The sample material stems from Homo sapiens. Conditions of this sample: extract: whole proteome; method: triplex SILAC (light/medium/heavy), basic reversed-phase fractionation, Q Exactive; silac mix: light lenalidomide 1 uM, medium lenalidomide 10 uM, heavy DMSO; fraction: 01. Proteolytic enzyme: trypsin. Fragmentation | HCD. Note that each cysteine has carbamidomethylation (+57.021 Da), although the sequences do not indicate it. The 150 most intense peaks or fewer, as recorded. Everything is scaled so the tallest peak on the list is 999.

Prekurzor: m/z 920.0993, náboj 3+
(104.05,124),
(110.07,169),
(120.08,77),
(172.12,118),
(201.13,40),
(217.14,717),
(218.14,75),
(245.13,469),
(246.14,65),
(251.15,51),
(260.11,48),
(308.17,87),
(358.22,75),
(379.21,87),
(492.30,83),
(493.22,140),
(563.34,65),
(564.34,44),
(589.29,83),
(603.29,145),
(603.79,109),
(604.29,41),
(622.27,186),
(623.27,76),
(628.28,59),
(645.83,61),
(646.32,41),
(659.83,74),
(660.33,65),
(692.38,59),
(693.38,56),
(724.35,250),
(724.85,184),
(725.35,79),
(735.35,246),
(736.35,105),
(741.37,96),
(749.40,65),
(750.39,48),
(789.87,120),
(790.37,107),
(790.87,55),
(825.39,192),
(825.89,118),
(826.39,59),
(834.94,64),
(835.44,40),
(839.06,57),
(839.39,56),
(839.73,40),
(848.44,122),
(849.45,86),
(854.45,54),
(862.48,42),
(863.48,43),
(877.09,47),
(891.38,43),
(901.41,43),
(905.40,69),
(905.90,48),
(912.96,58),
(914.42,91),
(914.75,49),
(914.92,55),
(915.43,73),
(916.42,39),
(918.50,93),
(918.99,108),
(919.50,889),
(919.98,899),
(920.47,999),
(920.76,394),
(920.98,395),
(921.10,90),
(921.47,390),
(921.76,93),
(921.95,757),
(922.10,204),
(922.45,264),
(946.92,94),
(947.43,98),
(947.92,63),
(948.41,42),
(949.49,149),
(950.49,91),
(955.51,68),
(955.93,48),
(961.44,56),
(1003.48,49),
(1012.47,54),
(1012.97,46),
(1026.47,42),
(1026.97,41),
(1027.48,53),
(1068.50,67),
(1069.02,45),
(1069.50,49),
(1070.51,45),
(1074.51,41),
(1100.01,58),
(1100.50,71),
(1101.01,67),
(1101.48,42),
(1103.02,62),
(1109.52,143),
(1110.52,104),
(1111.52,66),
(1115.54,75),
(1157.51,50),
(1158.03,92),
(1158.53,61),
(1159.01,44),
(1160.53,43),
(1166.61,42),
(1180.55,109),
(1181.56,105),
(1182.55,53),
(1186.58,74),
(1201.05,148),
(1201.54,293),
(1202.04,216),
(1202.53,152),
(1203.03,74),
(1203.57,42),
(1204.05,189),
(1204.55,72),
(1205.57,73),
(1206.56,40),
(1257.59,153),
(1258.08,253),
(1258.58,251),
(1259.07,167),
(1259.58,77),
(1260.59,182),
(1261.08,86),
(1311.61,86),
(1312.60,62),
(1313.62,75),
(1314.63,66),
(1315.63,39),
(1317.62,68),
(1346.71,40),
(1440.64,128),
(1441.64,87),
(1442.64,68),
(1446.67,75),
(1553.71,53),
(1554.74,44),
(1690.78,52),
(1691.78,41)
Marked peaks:
* 217.14 = a2
* 245.13 = b2
* 1201.54 = y20(2+) isotope
* 724.35 = b12(2+)
* 735.35 = y6
* 1202.04 = y20(2+) 2nd isotope
* 825.39 = b14(2+)
* 622.27 = y5
* 724.85 = b12(2+) isotope
* 110.07 = Imm-H
* 1257.59 = y21(2+)
* 1202.53 = y20(2+) 3rd isotope
* 949.49 = y8
* 1201.05 = y20(2+)
* 603.29 = b10(2+)
* 1109.52 = y9
* 493.22 = y4
* 1440.64 = y12
* 104.05 = Imm-M
* 848.44 = y7
* 789.87 = b13(2+)
* 825.89 = b14(2+) isotope
* 1180.55 = y10
* 603.79 = b10(2+) isotope
* 790.37 = b13(2+) isotope
* 736.35 = y6 isotope
* 1181.56 = y10 isotope
* 1110.52 = y9 isotope
* 947.43 = b16-H2O(2+) isotope
* 946.92 = b16-H2O(2+)
* 914.42 = y15(2+)
* 950.49 = y8 isotope
* 1441.64 = y12 isotope
* 849.45 = y7 isotope
* 1311.61 = y11
* 725.35 = b12(2+) 2nd isotope
* 120.08 = Imm-F
* 623.27 = y5 isotope
* 358.22 = b3
* 218.14 = a2 isotope
* 659.83 = b11(2+)
* 1205.57 = b10
* 1100.50 = y18(2+) isotope
* 905.40 = b15(2+)
* 1442.64 = y12 2nd isotope
* 1101.01 = y18(2+) 2nd isotope
* 1068.50 = b9
* 1111.52 = y9 2nd isotope
* 660.33 = b11(2+) isotope
* 246.14 = b2 isotope
* 947.92 = b16-H2O(2+) 2nd isotope
* 1312.60 = y11 isotope
* 826.39 = b14(2+) 2nd isotope
* 1100.01 = y18(2+)
* 790.87 = b13(2+) 2nd isotope
* 1012.47 = b17(2+)
* 1553.71 = y13
* 1182.55 = y10 2nd isotope
* 1690.78 = y14
* 251.15 = int HI
* 1157.51 = y19(2+)
* 1069.50 = b9 isotope
* 1003.48 = b17-H2O(2+)
* 905.90 = b15(2+) isotope
* 955.93 = b16(2+)
* 1012.97 = b17(2+) isotope
* 1069.02 = b18(2+)
* 1070.51 = b9 2nd isotope
* 1026.47 = y17(2+)
* 604.29 = b10(2+) 2nd isotope
* 1691.78 = y14 isotope
* 1026.97 = y17(2+) isotope
* 201.13 = int LS
Best candidate: MLLSDFSHHHIEMACTLLETCGR (0.99)
Theoretical neutral mass: 2757.2495 Da | Mass error: +9.6 ppm | Intensity explained: 44% | Protein match: Regulator of nonsense transcripts 2 (UPF2, Q9HAU5) | Order taken from the database: M1-L2, S7-H8, T20-R23